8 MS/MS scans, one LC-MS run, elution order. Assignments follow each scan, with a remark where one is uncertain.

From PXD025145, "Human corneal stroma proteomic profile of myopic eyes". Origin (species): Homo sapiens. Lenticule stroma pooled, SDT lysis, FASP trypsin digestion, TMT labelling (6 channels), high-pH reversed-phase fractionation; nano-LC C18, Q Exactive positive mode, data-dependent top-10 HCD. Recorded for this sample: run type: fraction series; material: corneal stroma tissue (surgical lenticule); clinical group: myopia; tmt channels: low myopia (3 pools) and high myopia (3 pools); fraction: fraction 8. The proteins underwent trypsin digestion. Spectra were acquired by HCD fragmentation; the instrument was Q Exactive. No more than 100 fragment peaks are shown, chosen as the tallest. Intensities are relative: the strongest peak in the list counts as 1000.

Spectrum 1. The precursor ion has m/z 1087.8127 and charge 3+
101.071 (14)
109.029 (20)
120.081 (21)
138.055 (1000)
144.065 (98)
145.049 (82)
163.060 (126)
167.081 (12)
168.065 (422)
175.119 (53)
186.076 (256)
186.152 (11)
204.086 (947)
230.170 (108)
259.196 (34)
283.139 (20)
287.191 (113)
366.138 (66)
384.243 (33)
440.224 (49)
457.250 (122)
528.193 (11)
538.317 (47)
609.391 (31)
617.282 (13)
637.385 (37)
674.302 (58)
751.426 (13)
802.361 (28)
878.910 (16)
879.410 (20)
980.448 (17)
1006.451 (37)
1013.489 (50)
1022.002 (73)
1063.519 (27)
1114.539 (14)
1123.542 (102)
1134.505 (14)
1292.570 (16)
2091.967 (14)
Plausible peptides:
1. [TMT6plex]-GPPGVN[Glycan:HexNAc2Hex5]GTQGFQGC[Carbamidomethyl]PGQR selected as M+2 (high)
Chemical formula: C129[13C]4H212N29[15N]O62S | Share of listed intensity explained: 91% | Taxon: Homo sapiens | Order not shown by the fragments: P3-G4, G7-T8, G10-F11, P15-Q17
Assignments: 175.12 [y_1] | 457.25 [y_4] | 617.28 [y_5] | 674.30 [y_6] | 802.36 [y_7] | 1006.45 [y_9] | 1134.51 [y_10] | 1292.57 [y_12] | 878.91 [y_17++] | 287.19 [b_1] | 384.24 [b_2] | 538.32 [b_4] | 637.39 [b_5] | 751.43 [b_6] | 440.22 [y_4-NH3] | 259.20 [a_1] | 609.39 [a_5] | 138.06 [HexNAc fragment] | 144.07 [HexNAc fragment] | 168.07 [HexNAc-2H2O] | 186.08 [HexNAc-H2O] | 204.09 [HexNAc] | 366.14 [HexHexNAc] | 528.19 [Hex2HexNAc] | 1022.00 [Y0++] | 1123.54 [Y1++] | 283.14 [internal PGQ] | 101.07 [Q immonium] | 120.08 [F immonium] | 230.17 [cleaved tag] | 879.41 [y_17++ 13C]

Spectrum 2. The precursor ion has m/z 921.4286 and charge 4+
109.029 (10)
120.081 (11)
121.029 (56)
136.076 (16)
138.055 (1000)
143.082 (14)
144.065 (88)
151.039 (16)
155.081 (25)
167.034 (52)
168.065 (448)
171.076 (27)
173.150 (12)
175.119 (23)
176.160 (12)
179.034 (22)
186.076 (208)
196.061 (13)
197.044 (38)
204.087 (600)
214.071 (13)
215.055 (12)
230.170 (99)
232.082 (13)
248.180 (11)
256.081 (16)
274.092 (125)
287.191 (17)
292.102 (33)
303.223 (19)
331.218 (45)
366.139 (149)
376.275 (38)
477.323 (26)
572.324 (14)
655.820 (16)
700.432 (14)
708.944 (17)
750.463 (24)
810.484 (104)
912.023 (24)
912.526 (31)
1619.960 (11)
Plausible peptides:
1. [TMT6plex]-TPLTANITK[TMT6plex] with an N-glycan of about 2264 Da, composition not settled, taking the precursor as the M+2 isotope peak (high)
Assignments: 376.28 [y_1] | 477.32 [y_2] | 331.22 [b_1] | 287.19 [y_3-NH3++] | 303.22 [a_1] | 138.06 [HexNAc fragment] | 144.07 [HexNAc fragment] | 168.07 [HexNAc-2H2O] | 186.08 [HexNAc-H2O] | 204.09 [HexNAc] | 366.14 [HexHexNAc] | 708.94 [Y0++] | 810.48 [Y1++] | 912.02 [Y2++] | 1619.96 [Y1] | 230.17 [cleaved tag] | 912.53 [Y2++ 13C]

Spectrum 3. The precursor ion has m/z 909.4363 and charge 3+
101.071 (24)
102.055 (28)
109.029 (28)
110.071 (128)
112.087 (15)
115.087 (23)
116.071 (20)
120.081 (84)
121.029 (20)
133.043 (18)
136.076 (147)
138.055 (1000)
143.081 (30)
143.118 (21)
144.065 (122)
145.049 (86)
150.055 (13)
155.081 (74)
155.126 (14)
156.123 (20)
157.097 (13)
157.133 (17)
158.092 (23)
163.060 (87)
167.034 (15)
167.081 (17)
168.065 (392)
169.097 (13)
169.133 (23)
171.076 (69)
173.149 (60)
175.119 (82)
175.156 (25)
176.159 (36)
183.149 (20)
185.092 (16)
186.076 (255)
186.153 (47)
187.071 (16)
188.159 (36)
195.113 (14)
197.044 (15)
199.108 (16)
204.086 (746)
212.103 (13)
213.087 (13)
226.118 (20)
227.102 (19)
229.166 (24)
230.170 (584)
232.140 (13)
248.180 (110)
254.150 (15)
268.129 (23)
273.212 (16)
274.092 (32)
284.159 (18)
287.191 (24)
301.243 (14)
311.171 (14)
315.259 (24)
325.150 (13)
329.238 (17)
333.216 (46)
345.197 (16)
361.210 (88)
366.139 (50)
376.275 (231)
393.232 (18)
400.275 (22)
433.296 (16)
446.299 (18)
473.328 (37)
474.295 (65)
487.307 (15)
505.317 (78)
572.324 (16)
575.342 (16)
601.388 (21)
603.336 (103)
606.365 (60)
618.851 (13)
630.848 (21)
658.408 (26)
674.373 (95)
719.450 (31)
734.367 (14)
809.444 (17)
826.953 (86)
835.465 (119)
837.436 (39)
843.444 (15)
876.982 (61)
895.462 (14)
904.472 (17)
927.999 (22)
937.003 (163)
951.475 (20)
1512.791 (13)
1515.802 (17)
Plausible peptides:
1. [TMT6plex]-MLEAYN[Glycan:HexNAc2Hex4]LTEK[TMT6plex] selected as M+2 (high)
Chemical formula: C109[13C]8H192N16[15N]2O52S | Share of listed intensity explained: 68% | Taxon: Homo sapiens | Order not shown by the fragments: none
Assignments: 376.28 [y_1] | 505.32 [y_2] | 606.37 [y_3] | 719.45 [y_4] | 361.21 [b_1] | 474.30 [b_2] | 603.34 [b_3] | 674.37 [b_4] | 837.44 [b_5] | 951.48 [b_6] | 487.31 [y_2-H2O] | 333.22 [a_1] | 446.30 [a_2] | 575.34 [a_3] | 809.44 [a_5] | 138.06 [HexNAc fragment] | 144.07 [HexNAc fragment] | 168.07 [HexNAc-2H2O] | 186.08 [HexNAc-H2O] | 204.09 [HexNAc] | 366.14 [HexHexNAc] | 835.47 [Y0++] | 937.00 [Y1++] | 102.06 [E immonium] | 136.08 [Y immonium] | 230.17 [cleaved tag]

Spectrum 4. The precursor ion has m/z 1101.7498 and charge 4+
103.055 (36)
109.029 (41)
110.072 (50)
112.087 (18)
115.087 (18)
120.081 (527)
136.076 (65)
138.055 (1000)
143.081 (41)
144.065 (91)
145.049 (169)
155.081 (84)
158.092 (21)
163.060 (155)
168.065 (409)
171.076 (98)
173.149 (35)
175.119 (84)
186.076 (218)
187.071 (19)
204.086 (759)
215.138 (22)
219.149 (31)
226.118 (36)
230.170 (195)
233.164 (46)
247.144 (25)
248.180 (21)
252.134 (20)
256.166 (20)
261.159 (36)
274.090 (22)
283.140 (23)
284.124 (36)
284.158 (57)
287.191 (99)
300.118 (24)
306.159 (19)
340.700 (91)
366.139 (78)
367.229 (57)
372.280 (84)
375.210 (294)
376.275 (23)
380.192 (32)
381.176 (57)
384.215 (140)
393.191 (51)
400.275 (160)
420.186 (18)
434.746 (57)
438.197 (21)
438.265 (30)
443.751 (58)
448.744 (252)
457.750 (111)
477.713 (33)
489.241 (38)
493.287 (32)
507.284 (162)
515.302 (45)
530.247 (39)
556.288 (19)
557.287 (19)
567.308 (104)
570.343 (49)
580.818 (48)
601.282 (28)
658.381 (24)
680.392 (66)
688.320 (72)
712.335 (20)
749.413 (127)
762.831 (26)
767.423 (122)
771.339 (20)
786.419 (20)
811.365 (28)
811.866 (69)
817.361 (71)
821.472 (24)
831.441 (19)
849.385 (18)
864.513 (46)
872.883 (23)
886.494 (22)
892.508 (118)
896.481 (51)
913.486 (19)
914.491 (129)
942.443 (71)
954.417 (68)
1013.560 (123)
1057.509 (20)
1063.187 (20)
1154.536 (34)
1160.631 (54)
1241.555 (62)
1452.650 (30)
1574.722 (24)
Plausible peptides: unknown

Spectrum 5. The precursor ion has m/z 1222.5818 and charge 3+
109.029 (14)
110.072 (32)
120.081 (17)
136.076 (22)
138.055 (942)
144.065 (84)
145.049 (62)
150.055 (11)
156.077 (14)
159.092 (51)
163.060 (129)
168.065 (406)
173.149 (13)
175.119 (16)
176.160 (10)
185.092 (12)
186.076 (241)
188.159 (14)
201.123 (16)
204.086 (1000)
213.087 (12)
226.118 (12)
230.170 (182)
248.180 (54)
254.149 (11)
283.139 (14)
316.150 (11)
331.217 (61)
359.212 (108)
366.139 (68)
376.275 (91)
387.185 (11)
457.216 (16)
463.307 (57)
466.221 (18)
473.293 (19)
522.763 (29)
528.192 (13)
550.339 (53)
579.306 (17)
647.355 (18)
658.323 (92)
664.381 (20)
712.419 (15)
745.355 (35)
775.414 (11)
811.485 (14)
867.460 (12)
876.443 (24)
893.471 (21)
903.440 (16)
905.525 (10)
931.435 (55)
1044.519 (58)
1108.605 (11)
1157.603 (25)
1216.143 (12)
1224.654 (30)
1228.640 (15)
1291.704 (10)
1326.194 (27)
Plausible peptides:
1. [TMT6plex]-EPSDSWLIASLDLQN[Glycan:HexNAc2Hex5]SSK[TMT6plex] selected as M+1 (high)
Chemical formula: C148[13C]8H252N26[15N]2O71 | Share of listed intensity explained: 85% | Taxon: Homo sapiens | Order not shown by the fragments: P2-D4, S10-D12, L13-Q14
Assignments: 376.28 [y_1] | 463.31 [y_2] | 550.34 [y_3] | 664.38 [y_4] | 905.53 [y_6] | 1291.70 [y_10] | 359.21 [b_1] | 658.32 [b_4] | 745.36 [b_5] | 931.44 [b_6] | 1044.52 [b_7] | 1157.60 [b_8] | 1228.64 [b_9] | 647.36 [y_4-NH3] | 775.41 [y_5-NH3] | 331.22 [a_1] | 903.44 [a_6] | 138.06 [HexNAc fragment] | 144.07 [HexNAc fragment] | 168.07 [HexNAc-2H2O] | 186.08 [HexNAc-H2O] | 204.09 [HexNAc] | 366.14 [HexHexNAc] | 528.19 [Hex2HexNAc] | 1224.65 [Y0++] | 1326.19 [Y1++] | 185.09 [internal PS] | 201.12 [internal SL] | 316.15 [internal SLD] | 387.19 [internal ASLD] | 159.09 [W immonium] | 230.17 [cleaved tag]

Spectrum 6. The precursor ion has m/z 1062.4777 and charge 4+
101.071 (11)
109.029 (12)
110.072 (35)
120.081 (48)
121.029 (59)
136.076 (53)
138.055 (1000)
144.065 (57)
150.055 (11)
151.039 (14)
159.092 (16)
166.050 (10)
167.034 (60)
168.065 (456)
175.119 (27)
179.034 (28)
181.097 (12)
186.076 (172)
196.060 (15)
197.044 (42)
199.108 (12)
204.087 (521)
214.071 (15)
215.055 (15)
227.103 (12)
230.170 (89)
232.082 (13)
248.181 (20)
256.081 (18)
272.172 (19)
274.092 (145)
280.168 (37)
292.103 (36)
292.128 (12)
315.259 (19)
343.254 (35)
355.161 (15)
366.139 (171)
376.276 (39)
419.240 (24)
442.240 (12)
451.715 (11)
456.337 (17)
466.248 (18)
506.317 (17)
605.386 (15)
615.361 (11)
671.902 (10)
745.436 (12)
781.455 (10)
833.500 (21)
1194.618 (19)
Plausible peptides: unidentified

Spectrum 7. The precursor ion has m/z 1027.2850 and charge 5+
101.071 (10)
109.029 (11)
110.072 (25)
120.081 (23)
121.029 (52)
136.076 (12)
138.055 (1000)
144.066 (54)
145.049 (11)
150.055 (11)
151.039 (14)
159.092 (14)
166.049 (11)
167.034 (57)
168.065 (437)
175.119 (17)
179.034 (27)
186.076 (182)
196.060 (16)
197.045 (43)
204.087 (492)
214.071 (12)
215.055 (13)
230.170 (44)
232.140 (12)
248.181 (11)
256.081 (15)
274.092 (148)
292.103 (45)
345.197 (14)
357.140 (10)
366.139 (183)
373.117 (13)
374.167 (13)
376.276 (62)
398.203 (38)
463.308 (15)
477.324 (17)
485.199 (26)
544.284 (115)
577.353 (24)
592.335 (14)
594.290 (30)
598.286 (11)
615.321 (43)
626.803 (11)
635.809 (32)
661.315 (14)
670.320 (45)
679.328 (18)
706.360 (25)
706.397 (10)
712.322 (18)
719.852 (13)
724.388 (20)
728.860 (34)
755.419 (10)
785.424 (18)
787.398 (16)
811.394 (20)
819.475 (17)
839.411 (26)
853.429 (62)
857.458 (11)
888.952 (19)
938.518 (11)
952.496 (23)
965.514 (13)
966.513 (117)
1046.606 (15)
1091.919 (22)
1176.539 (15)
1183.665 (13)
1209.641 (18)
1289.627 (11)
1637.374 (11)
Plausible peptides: none found

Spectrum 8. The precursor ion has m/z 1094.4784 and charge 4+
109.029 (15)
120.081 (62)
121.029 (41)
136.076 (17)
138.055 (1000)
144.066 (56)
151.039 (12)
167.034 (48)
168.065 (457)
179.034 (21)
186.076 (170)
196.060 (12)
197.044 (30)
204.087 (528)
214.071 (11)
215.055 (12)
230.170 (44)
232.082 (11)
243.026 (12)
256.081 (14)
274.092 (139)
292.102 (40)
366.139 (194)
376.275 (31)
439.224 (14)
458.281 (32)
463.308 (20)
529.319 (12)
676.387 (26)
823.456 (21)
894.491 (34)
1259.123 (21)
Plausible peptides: not identified